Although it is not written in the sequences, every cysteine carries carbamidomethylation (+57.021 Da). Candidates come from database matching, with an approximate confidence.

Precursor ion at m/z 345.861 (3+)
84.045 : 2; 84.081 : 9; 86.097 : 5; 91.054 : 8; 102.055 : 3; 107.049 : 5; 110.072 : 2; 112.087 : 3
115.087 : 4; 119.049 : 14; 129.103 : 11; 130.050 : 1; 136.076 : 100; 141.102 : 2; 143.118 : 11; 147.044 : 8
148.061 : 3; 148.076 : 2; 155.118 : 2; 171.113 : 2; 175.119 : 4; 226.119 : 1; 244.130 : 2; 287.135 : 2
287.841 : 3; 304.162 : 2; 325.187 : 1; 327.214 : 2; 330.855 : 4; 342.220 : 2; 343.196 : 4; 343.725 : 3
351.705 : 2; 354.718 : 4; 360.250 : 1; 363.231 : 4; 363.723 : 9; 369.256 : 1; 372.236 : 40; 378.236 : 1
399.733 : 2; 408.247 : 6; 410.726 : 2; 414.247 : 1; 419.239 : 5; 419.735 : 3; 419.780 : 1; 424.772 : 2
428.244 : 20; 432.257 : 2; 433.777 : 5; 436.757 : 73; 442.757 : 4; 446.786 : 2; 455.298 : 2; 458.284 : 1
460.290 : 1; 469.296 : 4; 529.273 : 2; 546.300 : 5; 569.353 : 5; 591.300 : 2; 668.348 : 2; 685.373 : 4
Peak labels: 136.076: imm. Y, 436.757: y7++, 428.244: y7-NH3++, 143.118: internal GL-CO, 84.081: imm. K-NH3, 408.247: y6++, 86.097: imm. L/I, 546.300: y4+, 685.373: y5-NH3+, 148.061: y1+, 112.087: imm. R-NH3, 102.055: imm. E, 84.045: imm. E-H2O, 399.733: y6-NH3++, 327.214: internal GLR, 171.113: internal GL, 432.257: y3+, 529.273: y4-NH3+, 304.162: y2+, 351.705: y5++, 287.135: y2-NH3+, 414.247: y3-H2O+, 130.050: y1-H2O+
Best match: YGLRNKRE
Certainty: 99%
Theoretical neutral mass: 1034.5621 Da
Intensity explained: 59%
Protein: Small ribosomal subunit protein uS4 (RPS9, P46781)
Location: 35-42
Species: Homo sapiens
Measured neutral mass: 1034.561 Da
Residues the ladder does not order: none

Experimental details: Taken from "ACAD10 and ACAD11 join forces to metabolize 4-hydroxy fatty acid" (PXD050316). Sample origin: Homo sapiens. Recorded for this sample: material: cell lysate affinity pull-down; extract: anti-HA pull-down. The digesting enzyme was Glu-C. Instrument used: Orbitrap Fusion Lumos. Fragmentation used: HCD.